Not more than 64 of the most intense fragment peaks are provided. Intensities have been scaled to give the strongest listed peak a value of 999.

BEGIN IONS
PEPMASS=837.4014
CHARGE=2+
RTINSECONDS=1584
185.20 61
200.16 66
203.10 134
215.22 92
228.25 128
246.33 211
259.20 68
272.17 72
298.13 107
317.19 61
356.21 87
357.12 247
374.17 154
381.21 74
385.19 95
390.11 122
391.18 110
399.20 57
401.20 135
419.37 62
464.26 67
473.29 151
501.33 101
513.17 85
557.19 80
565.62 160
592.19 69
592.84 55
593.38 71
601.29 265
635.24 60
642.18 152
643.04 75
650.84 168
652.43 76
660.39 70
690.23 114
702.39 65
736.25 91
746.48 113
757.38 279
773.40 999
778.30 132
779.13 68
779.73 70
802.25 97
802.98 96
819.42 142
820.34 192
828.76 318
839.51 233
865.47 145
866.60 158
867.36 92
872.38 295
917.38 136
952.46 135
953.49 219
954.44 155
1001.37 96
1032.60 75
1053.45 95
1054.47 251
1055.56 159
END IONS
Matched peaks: 246.33 [y2]; 374.17 [y3]; 473.29 [y4]; 802.25 [y7]; 917.38 [y8]; 1032.60 [y9]; 272.17 [b2]; 385.19 [b3]; 513.17 [b4]; 642.18 [b5]; 757.38 [b6]; 872.38 [b7]; 1001.37 [b8]; 228.25 [y2-H2O]; 356.21 [y3-H2O]; 357.12 [a3 or y3-NH3]; 828.76 [p-H2O++]; 643.04 [b5 13C]
Candidates:
#1 RDIQEN(deam)DEEAVQVK (prob. 0.99)
Mods: deamidation on N6; Elemental formula: C68H112N20O29; Theoretical neutral mass: 1672.7904 Da; Matched intensity: 31%; Protein match: 26S proteasome non-ATPase regulatory subunit 11 (Psmd11, Q8BG32); Organism: Mus musculus; Measured neutral mass: 1672.788 Da

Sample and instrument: The sample was taken from Mus musculus. Recorded for this sample: material: oncogene-expressing (E1A, HRas G12V) mouse embryonic fibroblasts; genotype: control shRNA (Renilla); medium: DMEM with 10% FBS. Digestion enzyme: trypsin. Acquisition: HCD on Orbitrap Eclipse. MS2 resolution: low (0.5 m/z tolerance).